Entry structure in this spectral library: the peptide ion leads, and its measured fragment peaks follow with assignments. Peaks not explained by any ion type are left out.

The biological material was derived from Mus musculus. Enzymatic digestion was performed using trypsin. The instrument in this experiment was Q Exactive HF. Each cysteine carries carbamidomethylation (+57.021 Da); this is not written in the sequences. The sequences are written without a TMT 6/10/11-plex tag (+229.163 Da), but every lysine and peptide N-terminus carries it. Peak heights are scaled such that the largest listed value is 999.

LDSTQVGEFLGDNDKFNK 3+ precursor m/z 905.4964
101.072 ... 45 Q immonium
102.056 ... 53 E immonium
120.081 ... 212 F immonium
230.171 ... 999 whole tag
315.260 ... 103 a1
343.255 ... 115 b1
376.276 ... 257 y1
458.282 ... 265 b2
490.320 ... 78 y2
497.827 ... 141 y4 2+
545.315 ... 77 b3
612.363 ... 92 y6 2+
637.389 ... 83 y3
646.364 ... 95 b4
746.427 ... 68 a5
774.421 ... 214 b5
873.491 ... 78 b6
930.511 ... 48 b7
1059.555 ... 85 b8
ID confidence: confident

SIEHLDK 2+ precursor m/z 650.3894
102.056 ... 52 E immonium
110.072 ... 255 H immonium
230.171 ... 999 whole tag
267.110 ... 50 internal EH
289.208 ... 77 a1
317.203 ... 251 b1
376.276 ... 488 y1
402.292 ... 91 a2
430.288 ... 121 b2
491.304 ... 168 y2
531.336 ... 88 a3
559.330 ... 333 b3
604.389 ... 172 y3
668.395 ... 106 a4
696.390 ... 199 b4
741.448 ... 120 y4
809.474 ... 55 b5
870.492 ... 48 y5
924.502 ... 126 b6
ID confidence: confident